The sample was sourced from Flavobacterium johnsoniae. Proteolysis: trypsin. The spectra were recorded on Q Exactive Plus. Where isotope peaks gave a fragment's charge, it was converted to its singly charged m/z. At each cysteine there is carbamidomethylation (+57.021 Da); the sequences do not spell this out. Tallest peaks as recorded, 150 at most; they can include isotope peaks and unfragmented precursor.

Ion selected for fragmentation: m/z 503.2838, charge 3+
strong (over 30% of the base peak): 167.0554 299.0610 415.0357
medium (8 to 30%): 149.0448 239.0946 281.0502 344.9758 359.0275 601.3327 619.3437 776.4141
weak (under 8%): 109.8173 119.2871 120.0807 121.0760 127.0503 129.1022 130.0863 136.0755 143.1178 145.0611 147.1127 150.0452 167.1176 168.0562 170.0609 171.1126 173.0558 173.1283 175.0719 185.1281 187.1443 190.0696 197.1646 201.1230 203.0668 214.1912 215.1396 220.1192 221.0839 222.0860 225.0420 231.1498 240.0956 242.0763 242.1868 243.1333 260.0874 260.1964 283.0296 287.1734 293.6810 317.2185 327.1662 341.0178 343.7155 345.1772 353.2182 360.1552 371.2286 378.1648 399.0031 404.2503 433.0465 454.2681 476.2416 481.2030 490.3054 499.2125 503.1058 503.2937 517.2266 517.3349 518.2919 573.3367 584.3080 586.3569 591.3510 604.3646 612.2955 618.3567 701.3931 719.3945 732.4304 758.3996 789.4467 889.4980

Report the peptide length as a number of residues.
The peptide is 14 residues long.

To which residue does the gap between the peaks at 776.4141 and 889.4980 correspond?
The observed gap, 113.0839, agrees with the residue mass of leucine or isoleucine (L/I), 113.0841.

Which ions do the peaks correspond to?
147.1127 → y1
260.1964 → y2
317.2185 → y3
404.2503 → y4
517.3349 → y5
604.3646 → y6
719.3945 → y7
776.4141 → y8
889.4980 → y9
242.1868 → b2
371.2286 → b3
518.2919 → b4
619.3437 → b5
732.4304 → b6
789.4467 → b7
129.1022 → y1-H2O
130.0863 → y1-NH3
586.3569 → y6-H2O
293.6810 → y6-H2O^2+
758.3996 → y8-H2O
353.2182 → b3-H2O
601.3327 → b5-H2O
214.1912 → a2
490.3054 → a4
591.3510 → a5
242.0763 → internal-GDS-H2O
260.0874 → internal-GDS
345.1772 → internal-SLSG
360.1552 → internal-EFT-H2O
378.1648 → internal-EFT
120.0807 → Imm-F

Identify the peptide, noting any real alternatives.
  KIEFTIGDSLSGIK [99%]

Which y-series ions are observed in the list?
y1, y2, y3, y4, y5, y6, y7, y8 and y9.

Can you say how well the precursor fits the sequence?
The calculated m/z comes out at 503.2837, for an error of +0.1 ppm.

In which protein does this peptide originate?
Peptidase family M23 (SAMN05444388_103100, A0A1M5KK64), residues 494 to 507.